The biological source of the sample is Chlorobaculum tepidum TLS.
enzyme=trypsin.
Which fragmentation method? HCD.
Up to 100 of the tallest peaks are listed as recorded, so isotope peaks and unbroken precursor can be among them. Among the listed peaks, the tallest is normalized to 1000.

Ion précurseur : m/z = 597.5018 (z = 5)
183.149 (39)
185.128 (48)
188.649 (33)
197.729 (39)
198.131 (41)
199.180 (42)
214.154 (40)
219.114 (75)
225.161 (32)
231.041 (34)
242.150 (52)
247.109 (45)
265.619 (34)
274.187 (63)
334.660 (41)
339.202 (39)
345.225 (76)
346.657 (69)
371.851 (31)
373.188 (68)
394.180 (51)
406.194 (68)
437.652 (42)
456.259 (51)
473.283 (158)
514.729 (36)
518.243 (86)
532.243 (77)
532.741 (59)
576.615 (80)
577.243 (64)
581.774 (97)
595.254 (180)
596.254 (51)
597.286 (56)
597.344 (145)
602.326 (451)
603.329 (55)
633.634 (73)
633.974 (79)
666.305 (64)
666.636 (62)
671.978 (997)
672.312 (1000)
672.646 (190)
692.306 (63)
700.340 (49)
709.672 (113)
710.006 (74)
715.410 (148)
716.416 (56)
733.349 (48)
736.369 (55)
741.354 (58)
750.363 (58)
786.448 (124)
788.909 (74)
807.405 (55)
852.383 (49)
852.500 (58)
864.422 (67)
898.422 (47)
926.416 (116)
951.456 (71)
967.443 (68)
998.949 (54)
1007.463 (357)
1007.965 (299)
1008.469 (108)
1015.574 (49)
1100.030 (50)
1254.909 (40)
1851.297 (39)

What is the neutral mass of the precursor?
Taking the proton mass 1.00728 off the m/z and then multiplying by 5 gives 2982.473 Da.

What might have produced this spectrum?
1. RYEAYGWHVLSHIDGNDLAAIEQAVR (firm)

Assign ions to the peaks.
m/z 185.128: internal-LA
m/z 274.187: y2
m/z 345.225: y3
m/z 456.259: y4-17
m/z 473.283: y4
m/z 532.243: b8^2
m/z 532.741: b8^2 M+1
m/z 576.615: b14^3
m/z 581.774: b9^2
m/z 602.326: y5
m/z 603.329: y5 M+1
m/z 633.634: b16^3
m/z 633.974: b16^3 M+1
m/z 671.978: b17^3
m/z 672.312: b17^3 M+1
m/z 672.646: b17^3 M+2
m/z 709.672: b18^3
m/z 710.006: b18^3 M+1
m/z 715.410: y6
m/z 716.416: y6 M+1
m/z 733.349: b19^3
m/z 741.354: b12-18^2
m/z 750.363: b12^2
m/z 786.448: y7
m/z 864.422: b14^2
m/z 898.422: a7
m/z 926.416: b7
m/z 998.949: b17-17^2
m/z 1007.463: b17^2
m/z 1007.965: b17^2 M+1
m/z 1008.469: b17^2 M+2

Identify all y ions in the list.
y2, y3, y4, y5, y6 and y7.